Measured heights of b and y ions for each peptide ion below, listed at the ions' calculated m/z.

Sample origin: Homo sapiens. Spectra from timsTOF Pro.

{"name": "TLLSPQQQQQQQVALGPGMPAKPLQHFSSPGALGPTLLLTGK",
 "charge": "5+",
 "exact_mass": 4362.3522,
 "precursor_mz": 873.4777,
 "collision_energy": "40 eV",
 "ms2": {"215.1390": [48, "b2"], "305.1819": [78, "y3"], "328.2231": [67, "b3"], "415.2551": [50, "b4"], "418.2660": [68, "y4"], "421.7709": [91, "y8^2+"], "531.3501": [43, "y5"], "619.3794": [83, "y13^2+"], "640.3665": [52, "b6"], "644.4341": [100, "y6"], "745.4818": [42, "y7"], "768.4250": [36, "b7"], "842.5346": [71, "y8"], "848.4750": [49, "y17^2+"], "896.4836": [15, "b8"], "899.5560": [47, "y9"], "1012.6401": [41, "y10"], "1017.5728": [49, "y20^2+"], "1024.5422": [38, "b9"], "1083.6772": [46, "y11"], "1165.6179": [47, "b22^2+"], "1165.6652": [60, "y23^2+"], "1214.1443": [66, "b23^2+"], "1237.7515": [22, "y13"], "1259.6962": [40, "y25^2+"], "1280.6593": [33, "b11"], "1334.7156": [42, "b25^2+"]}}

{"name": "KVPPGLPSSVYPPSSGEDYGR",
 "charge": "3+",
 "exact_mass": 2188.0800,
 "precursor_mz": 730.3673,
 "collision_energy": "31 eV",
 "ms2": {"395.2037": [14, "y3"], "481.7871": [47, "b10^2+"], "484.2094": [59, "y9^2+"], "510.2307": [82, "y4"], "532.7358": [100, "y10^2+"], "563.3188": [46, "b11^2+"], "611.8452": [34, "b12^2+"], "696.2947": [33, "y6"], "863.4985": [19, "b9"], "870.3588": [31, "y8"], "962.5670": [30, "b10"], "967.4116": [30, "y9"], "981.4656": [43, "y19^2+"], "1064.4644": [11, "y10"], "1125.6302": [40, "b11"]}}

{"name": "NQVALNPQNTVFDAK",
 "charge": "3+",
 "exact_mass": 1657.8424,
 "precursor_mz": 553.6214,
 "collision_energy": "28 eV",
 "ms2": {"333.1768": [56, "y3"], "342.1772": [39, "b3"], "413.2143": [54, "b4"], "480.2453": [32, "y4"], "510.2614": [100, "y9^2+"], "680.3614": [36, "y6"], "737.3940": [47, "b7"], "794.4043": [43, "y7"], "922.4629": [88, "y8"], "1019.5156": [20, "y9"]}}

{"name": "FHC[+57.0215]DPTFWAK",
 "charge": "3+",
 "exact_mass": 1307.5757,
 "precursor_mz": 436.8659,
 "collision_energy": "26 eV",
 "ms2": {"285.1346": [28, "b2"], "404.2292": [100, "y3"], "445.1653": [44, "b3"], "551.2977": [77, "y4"], "560.1922": [90, "b4"], "581.2609": [19, "y9^2+"], "652.3453": [33, "y5"], "657.2449": [47, "b5"], "749.3981": [6, "y6"], "758.2927": [24, "b6"]}}